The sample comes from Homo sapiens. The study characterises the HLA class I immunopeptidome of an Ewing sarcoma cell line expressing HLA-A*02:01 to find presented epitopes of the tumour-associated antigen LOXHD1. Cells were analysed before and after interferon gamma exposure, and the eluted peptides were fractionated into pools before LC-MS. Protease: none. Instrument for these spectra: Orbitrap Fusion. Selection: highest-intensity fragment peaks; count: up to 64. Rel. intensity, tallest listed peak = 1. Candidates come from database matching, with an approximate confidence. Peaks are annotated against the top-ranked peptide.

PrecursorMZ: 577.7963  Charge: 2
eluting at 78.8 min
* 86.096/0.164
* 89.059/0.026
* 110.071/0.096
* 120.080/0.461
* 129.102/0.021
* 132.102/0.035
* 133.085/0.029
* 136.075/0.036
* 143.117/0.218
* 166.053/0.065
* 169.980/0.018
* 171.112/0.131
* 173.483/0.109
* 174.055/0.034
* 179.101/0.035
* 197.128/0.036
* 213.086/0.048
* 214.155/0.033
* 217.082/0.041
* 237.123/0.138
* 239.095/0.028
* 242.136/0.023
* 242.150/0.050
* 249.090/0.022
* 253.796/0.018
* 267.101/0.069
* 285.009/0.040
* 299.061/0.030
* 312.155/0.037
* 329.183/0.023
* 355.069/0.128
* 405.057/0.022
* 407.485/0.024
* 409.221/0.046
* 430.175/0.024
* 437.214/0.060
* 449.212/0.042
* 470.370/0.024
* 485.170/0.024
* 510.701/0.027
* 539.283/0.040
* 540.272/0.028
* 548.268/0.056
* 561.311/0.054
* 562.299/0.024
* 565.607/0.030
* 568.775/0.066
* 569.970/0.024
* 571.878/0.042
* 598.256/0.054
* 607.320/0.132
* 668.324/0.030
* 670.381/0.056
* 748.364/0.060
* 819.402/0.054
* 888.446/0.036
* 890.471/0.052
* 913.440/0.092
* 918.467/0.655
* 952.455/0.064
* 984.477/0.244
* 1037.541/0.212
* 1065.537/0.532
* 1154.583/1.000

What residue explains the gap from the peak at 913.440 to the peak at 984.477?
Peak-to-peak difference 71.037; matches alanine (A), residue mass 71.037.

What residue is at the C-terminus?
A, that is, alanine.

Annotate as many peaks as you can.
y2	237.123
y5	548.268
y8	913.440
y9	984.477
b2	171.112
b3	242.150
b6	607.320
b8	819.402
b9	918.467
b10	1065.537
a2	143.117
a3	214.155
a9	890.471
a10	1037.541
precursor	1154.583
PD internal	213.086
PDV internal	312.155
ADLH internal	437.214
HPDV internal	449.212
immonium L/I	86.096
immonium H	110.071
immonium F	120.080

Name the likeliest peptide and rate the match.
GLADLHPDVFA
ID confidence: 99%
Competing matches: n/a